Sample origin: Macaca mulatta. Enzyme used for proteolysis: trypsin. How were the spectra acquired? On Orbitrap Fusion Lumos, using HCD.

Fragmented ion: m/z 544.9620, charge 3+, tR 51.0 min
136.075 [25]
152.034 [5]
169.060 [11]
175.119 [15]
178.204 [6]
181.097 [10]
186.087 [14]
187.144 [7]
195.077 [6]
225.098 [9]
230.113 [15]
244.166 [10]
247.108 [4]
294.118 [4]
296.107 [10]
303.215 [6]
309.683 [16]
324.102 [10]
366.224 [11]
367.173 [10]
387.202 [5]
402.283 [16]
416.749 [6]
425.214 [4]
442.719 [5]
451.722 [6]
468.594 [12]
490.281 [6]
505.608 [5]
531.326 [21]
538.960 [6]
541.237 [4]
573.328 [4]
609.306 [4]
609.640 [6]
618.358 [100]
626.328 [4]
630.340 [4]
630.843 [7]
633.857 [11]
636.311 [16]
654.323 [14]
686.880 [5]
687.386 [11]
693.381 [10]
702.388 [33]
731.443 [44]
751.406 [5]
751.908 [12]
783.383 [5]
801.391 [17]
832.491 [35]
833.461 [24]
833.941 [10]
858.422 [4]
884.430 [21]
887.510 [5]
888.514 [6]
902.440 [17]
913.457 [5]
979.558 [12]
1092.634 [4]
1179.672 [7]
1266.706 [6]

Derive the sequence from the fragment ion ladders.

Precursor m/z 544.9620, charge 3+, neutral mass 1631.864 Da.

Stepping through the y ions from the C-terminus, beginning from water plus a proton (19.018):
y1 175.119: +156.101 = R
y2 303.215: +128.096 = K
y3 402.283: +99.068 = V
y4 531.326: +129.043 = E
y5 618.358: +87.032 = S
y6 731.443: +113.085 = L/I
y7 832.491: +101.048 = T
y8 979.558: +147.067 = F
y9 1092.634: +113.076 = L/I
y10 1179.672: +87.038 = S
y11 1266.706: +87.034 = S
From the final y ion to the whole peptide (MH+): 366.17 = an unread stretch

b series | from N-terminus | start H+ (1.007):
b2 230.113: +229.106 = maybe Q + T; order not shown
b3 367.173: +137.060 = H
b5 541.237: +174.064 = maybe S + S
b6 654.323: +113.086 = L/I
b7 801.391: +147.068 = F
b8 902.440: +101.049 = T

What the steps support is (229.106 Da)HSSLFTLSEVKR; they leave the rest open. Any L could be I.

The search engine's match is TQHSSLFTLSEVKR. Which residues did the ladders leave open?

- TQ: calculated 229.106, observed 229.106
Peptide mass: 1631.863 Da (calculated).

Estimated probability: 99%
Labelled peaks: 175.119 is y1+, 225.098 is int(HS), 230.113 is b2+, 303.215 is y2+, 309.683 is y5++, 366.224 is y6++, 367.173 is b3+, 402.283 is y3+, 416.749 is y7++, 425.214 is int(HSSL), 442.719 is b8-H2O++, 451.722 is b8++, 468.594 is y12+++, 490.281 is y8++, 531.326 is y4+, 538.960 is p-H2O+++, 541.237 is b5+, 618.358 is y5+, 626.328 is a6+, 633.857 is y11++, 636.311 is b6-H2O+, 654.323 is b6+, 693.381 is y12-H2O++, 702.388 is y12++, 731.443 is y6+, 783.383 is b7-H2O+, 801.391 is b7+, 832.491 is y7+, 884.430 is b8-H2O+, 902.440 is b8+, 979.558 is y8+, 1092.634 is y9+, 1179.672 is y10+, 1266.706 is y11+